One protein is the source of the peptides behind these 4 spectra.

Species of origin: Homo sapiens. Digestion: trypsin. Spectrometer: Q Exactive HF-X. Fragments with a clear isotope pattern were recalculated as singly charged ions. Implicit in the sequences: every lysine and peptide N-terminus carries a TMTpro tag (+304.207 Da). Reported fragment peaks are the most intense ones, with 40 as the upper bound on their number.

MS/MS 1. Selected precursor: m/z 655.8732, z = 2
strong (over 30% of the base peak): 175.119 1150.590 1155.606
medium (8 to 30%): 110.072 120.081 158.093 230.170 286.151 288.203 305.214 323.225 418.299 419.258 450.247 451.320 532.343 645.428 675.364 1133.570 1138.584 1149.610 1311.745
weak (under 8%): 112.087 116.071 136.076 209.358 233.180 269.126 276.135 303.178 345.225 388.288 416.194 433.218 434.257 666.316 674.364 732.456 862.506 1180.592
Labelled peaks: 175.119 y1 | 120.081 F immonium | 450.247 y3 | 419.258 b1 | 305.214 cleaved tag | 532.343 b2 | 158.093 y1-NH3 | 645.428 b3 | 286.151 y2-NH3 | 112.087 R-NH3 immonium | 666.316 y5 | 732.456 b4 | 433.218 y3-NH3 | 303.178 y2
Match: NILSEFQR
Confidence: almost certain, 99%

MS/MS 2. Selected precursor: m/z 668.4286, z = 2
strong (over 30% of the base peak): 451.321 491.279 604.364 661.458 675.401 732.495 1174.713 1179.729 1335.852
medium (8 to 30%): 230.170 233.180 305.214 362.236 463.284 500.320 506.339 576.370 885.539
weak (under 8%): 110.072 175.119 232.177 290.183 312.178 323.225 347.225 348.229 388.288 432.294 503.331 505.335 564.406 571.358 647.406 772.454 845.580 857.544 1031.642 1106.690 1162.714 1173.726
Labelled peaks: 661.458 y3 | 675.401 b4 | 491.279 b2 | 604.364 b3 | 1335.852 precursor | 451.321 y1 | 732.495 y4 | 576.370 a3 | 463.284 a2 | 305.214 cleaved tag | 885.539 b6 | 362.236 b1 | 647.406 a4 | 564.406 y2 | 845.580 y5 | 772.454 b5 | 857.544 a6
Match: GEIAPLK
Confidence: almost certain, 98%

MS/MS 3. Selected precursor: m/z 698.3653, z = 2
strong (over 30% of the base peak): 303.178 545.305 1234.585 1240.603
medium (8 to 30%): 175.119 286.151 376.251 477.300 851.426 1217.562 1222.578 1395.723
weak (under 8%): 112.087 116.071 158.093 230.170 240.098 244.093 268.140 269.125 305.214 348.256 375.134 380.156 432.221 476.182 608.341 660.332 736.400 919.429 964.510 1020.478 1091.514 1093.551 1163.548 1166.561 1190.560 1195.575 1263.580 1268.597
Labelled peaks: 545.305 y4 | 303.178 y2 | 1395.723 precursor | 175.119 y1 | 851.426 b5 | 286.151 y2-NH3 | 477.300 b2 | 376.251 b1 | 608.341 b3 | 1020.478 y8 | 244.093 internal QD | 158.093 y1-NH3 | 305.214 cleaved tag | 1093.551 b7 | 919.429 y7 | 476.182 internal TMQD | 348.256 a1 | 112.087 R-NH3 immonium | 432.221 y3 | 964.510 b6 | 660.332 y5 | 375.134 internal MQD | 736.400 b4
Match: ATMQDLEQR
Confidence: almost certain, 99%

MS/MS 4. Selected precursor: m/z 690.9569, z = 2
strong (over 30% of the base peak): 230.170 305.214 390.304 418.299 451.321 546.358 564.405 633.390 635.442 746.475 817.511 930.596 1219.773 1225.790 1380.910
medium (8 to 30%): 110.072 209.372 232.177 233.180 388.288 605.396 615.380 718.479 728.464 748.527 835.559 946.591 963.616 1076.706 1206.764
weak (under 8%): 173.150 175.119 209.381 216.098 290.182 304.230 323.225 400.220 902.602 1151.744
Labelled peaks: 418.299 b1 | 451.321 y1 | 1380.910 precursor | 817.511 b5 | 635.442 y3 | 633.390 b3 | 390.304 a1 | 305.214 cleaved tag | 564.405 y2 | 746.475 b4 | 546.358 b2 | 930.596 b6 | 963.616 y6 | 835.559 y5 | 748.527 y4 | 728.464 b4-H2O | 615.380 b3-H2O | 718.479 a4 | 946.591 y6-NH3 | 605.396 a3 | 216.098 internal QS | 400.220 internal QSIA | 902.602 a6
Match: IQSIALK
Confidence: almost certain, 99%

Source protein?
Dystrophin (DMD, P11532).